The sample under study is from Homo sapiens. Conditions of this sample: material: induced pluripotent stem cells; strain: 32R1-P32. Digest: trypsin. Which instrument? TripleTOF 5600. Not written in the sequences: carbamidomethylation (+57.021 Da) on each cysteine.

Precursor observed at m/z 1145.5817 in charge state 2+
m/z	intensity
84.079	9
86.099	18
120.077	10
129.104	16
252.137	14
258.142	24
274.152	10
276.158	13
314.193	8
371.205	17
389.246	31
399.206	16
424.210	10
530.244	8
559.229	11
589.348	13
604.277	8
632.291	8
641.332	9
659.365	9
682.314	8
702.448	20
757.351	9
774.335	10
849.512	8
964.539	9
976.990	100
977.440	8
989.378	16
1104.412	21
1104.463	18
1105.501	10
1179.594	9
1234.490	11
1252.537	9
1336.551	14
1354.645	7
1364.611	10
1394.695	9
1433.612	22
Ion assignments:
276.158,y2 +EK
389.246,y3 +L
589.348,y5 +SL
702.448,y6 +L
849.512,y7 +F
964.539,y8 +D
1394.695,y12
976.990,y17 2+
129.104,y1-H2O
258.142,y2-H2O
252.137,int. PPG
399.206,int. PPGF
86.099,Imm-L/I
Peptide call: [Gln->pyro-Glu]-QIIPPGFCTNTNDFLSLLEK (confidence 0.90)
Formula: C104H160N24O32S | Calculated monoisotopic mass: 2289.1351 Da | Error: +6.0 ppm | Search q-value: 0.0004 | Stretches of unproven order: Q1-I3, P4-C8, T9-N12, S16-L17, E19-K20